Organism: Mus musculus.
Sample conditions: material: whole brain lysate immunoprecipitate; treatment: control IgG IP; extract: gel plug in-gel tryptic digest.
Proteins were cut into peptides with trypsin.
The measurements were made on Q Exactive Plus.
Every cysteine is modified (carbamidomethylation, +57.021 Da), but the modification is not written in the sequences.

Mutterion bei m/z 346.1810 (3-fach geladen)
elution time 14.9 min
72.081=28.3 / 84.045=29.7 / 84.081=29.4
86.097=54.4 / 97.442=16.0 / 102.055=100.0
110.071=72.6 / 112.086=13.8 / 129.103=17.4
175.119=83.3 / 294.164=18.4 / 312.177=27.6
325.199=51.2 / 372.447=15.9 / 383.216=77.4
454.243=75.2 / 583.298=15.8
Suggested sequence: RPAEAEAHR (0.99)
PTMs: none; Elemental formula: C42H69N17O14; Monoisotopic mass: 1035.5210 Da; Error: +0.2 ppm; Share of listed intensity explained: 75%; Cleavages seen: 5 of 8; Species: Mus musculus; Observed mass: 1035.521 Da; Order not shown by the fragments: R1-A3, A5-E6
Fragment matches:
mz,ion
175.119,y1
312.177,y2
383.216,y3
583.298,y5
325.199,b3
454.243,b4
84.045,imm(E-H2O)
102.055,imm(E)
110.071,imm(H)
112.086,imm(R-NH3)